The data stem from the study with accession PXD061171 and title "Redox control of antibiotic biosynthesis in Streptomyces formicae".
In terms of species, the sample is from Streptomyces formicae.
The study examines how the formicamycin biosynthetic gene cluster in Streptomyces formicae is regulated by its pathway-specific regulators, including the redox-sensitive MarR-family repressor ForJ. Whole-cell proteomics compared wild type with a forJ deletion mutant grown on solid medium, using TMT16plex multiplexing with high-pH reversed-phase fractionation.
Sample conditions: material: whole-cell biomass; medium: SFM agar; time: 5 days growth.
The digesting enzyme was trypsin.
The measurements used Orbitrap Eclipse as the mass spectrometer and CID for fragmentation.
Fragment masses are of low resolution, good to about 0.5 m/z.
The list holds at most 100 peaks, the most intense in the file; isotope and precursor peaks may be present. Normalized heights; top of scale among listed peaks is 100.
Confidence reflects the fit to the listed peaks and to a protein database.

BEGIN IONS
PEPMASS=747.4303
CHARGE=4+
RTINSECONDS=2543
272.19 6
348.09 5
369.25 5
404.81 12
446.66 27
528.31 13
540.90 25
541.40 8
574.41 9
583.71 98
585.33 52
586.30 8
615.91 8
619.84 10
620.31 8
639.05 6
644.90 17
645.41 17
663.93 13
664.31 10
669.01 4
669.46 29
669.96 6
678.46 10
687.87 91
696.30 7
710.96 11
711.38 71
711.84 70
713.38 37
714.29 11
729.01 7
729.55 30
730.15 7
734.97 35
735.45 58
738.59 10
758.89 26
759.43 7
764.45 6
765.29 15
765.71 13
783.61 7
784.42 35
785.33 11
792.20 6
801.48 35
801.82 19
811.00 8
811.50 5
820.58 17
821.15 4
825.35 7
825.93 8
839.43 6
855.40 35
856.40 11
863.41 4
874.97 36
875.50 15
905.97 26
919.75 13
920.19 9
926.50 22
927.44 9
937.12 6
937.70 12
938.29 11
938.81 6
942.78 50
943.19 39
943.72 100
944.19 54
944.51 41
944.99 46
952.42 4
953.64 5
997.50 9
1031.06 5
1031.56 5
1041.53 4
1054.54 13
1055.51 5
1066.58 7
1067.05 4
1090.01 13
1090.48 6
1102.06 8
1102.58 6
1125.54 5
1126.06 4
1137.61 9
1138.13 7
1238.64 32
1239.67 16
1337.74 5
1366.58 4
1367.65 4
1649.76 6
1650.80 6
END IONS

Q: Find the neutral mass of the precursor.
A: Evaluating 4 × (m/z − 1.00728) gives 2985.692 Da.

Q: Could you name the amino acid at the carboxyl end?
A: Arginine, written R.

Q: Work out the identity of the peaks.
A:
272.19 → y2 +PR
528.31 → y5 +GAQ
585.33 → y6 +G
713.38 → y7 +Q
784.42 → y8 +A
855.40 → y9 +A
926.50 → y10 +A
997.50 → y11 +A
1054.54 → y12 +G
1238.64 → y14 +PS
619.84 → y14++
1366.58 → y15 +Q
1649.76 → y18 +PGE
825.35 → y18++
1041.53 → y19++ +K[+304.2071]
1090.01 → y20++ +P
1125.54 → y21++ +A
369.25 → b1++ +[+304.2071]-K[+304.2071]
404.81 → b2++ +A
669.46 → b4++ +PK[+304.2071]
811.00 → b7++ +PGE
874.97 → b8++ +Q
664.31 → b11+++ +PSG
1031.06 → b12++ +A
687.87 → b12+++
1066.58 → b13++ +A
711.84 → b13+++
1102.06 → b14++ +A
735.45 → b14+++
1137.61 → b15++ +A
758.89 → b15+++
801.48 → b16+++ +Q
820.58 → b17+++ +G
905.97 → b20+++ +GAQ
938.29 → b21+++ +P
696.30 → y7-NH3
586.30 → y6 13C
714.29 → y7 13C
785.33 → y8 13C
856.40 → y9 13C
927.44 → y10 13C
1055.51 → y12 13C
1239.67 → y14 13C
1367.65 → y15 13C
1650.80 → y18 13C

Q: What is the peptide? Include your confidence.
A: [+304.2071]-K[+304.2071]APK[+304.2071]PGEQPSGAAAAQGGAQPR
Conf.: 0.99

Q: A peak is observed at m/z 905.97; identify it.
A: What appears at m/z 905.97 is b20+++, namely the first 20 residues (KAPKPGEQPSGAAAAQGGAQ), charge 3+.

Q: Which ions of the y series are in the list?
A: y2, y5, y6, y7, y8, y9, y10, y11, y12, y14, y15, y18, y19, y20 and y21.

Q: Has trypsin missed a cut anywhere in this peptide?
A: 1, located after K1.